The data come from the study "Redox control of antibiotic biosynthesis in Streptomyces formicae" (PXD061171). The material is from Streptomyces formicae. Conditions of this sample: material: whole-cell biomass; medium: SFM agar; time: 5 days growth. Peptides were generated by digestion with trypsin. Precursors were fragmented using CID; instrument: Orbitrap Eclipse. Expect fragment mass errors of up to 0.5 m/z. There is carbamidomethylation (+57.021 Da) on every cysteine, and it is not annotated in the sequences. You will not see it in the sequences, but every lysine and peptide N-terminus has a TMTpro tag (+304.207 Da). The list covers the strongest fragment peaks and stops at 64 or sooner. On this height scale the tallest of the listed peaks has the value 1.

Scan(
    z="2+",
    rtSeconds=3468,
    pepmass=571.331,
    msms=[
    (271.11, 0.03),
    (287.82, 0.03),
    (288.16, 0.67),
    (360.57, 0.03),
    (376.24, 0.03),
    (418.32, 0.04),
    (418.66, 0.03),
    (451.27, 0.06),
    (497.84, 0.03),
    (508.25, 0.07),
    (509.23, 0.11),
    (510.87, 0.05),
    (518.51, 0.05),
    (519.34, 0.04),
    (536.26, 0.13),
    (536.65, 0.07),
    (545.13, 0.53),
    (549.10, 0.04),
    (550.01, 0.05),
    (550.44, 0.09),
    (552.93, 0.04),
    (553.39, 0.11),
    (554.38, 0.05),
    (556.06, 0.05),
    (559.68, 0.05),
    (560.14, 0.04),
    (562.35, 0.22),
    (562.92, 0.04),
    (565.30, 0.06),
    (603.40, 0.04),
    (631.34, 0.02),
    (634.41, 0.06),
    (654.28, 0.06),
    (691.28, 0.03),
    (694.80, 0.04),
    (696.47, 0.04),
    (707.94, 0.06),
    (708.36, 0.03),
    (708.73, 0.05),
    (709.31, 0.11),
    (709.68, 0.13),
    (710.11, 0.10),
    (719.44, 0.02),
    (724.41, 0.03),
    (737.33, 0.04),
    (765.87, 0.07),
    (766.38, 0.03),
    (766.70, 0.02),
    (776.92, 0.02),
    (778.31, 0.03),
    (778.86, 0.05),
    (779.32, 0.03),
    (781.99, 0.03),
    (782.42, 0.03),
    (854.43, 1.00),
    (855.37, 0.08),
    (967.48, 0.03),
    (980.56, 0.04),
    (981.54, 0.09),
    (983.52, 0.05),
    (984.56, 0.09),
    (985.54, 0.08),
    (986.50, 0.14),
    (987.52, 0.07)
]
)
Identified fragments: y2-NH3 (271.11), y2 (288.16), y3 (451.27), y4 (508.25), b2 (519.34), precursor-H2O 2+ (562.35), b3 (634.41), b4 (691.28), y6-NH3 (719.44), b5 (854.43), b5 isotope (855.37), b6 (967.48)
Sequences that fit: {"TIDGYLR": "85%"}
PTMs: only the fixed ones | Molecular formula: C45[13C]7H85N11[15N]2O15 | Theoretical neutral mass: 1140.6464 Da | Backbone bonds with an ion: 5 of 6 | Observed mass: 1140.647 Da | Residues the ladder does not order: T1-I2